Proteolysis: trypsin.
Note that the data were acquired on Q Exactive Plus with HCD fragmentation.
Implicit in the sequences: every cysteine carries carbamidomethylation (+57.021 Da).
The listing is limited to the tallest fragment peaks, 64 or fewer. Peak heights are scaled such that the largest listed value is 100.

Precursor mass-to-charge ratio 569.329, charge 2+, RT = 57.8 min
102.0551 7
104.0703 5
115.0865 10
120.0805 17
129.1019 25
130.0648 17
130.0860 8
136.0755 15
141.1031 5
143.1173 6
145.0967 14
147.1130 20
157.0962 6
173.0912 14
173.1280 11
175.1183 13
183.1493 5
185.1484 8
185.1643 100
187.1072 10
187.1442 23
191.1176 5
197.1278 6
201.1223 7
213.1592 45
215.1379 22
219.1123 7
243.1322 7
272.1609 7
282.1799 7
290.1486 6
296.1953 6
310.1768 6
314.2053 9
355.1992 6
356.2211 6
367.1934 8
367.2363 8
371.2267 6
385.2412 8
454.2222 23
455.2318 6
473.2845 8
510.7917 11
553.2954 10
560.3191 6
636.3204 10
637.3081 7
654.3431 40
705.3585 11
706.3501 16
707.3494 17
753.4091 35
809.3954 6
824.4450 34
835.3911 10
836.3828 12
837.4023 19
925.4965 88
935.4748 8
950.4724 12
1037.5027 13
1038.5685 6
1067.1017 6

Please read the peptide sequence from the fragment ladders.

A neutral mass of 1136.643 Da follows from the precursor at m/z 569.329 with charge 2+.

Here is the y series, read from the C-terminus and starting from water plus a proton (19.018):
y1 147.1130: +128.0952 = K
y2 310.1768: +163.0638 = Y
y3 367.1934: +57.0166 = G
y4 454.2222: +87.0288 = S
y5 553.2954: +99.0732 = V
y6 654.3431: +101.0477 = T
y7 753.4091: +99.0660 = V
y8 824.4450: +71.0359 = A
y9 925.4965: +101.0515 = T
y10 1038.5685: +113.0720 = L/I
Gap from the last y ion to MH+: 99.08 = V

Beginning at a proton (1.007), read the b ions from the N-terminus:
b2 213.1592: +212.1519 = tentatively L/I + V, order unknown
b3 314.2053: +101.0461 = T
b4 385.2412: +71.0359 = A

Peptide match VLTAVTVSGYK; calc. mass 1136.644 Da. The mass differences alone cannot distinguish L from I.

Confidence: very strong
Fragment matches: 129.10 [y(1)-H2O] | 130.09 [y(1)-NH3] | 136.08 [immonium Y] | 145.10 [int(TA-CO)] | 147.11 [y(1)] | 173.09 [int(TA)] | 173.13 [int(VT-CO)] | 185.16 [a(2)] | 187.11 [int(VS)] | 187.14 [int(LT-CO)] | 197.13 [int(LT-H2O)] | 201.12 [int(VT)] | 213.16 [b(2)] | 215.14 [int(LT)] | 272.16 [int(TAV)] | 296.20 [b(3)-H2O] | 310.18 [y(2)] | 314.21 [b(3)] | 367.19 [y(3)] | 367.24 [b(4)-H2O] | 371.23 [int(AVTV)] | 385.24 [b(4)] | 454.22 [y(4)] | 510.79 [y(10)-H2O²⁺] | 553.30 [y(5)] | 560.32 [prec-H2O²⁺] | 636.32 [y(6)-H2O] | 637.31 [y(6)-NH3] | 654.34 [y(6)] | 753.41 [y(7)] | 824.45 [y(8)] | 925.50 [y(9)] | 1038.57 [y(10)]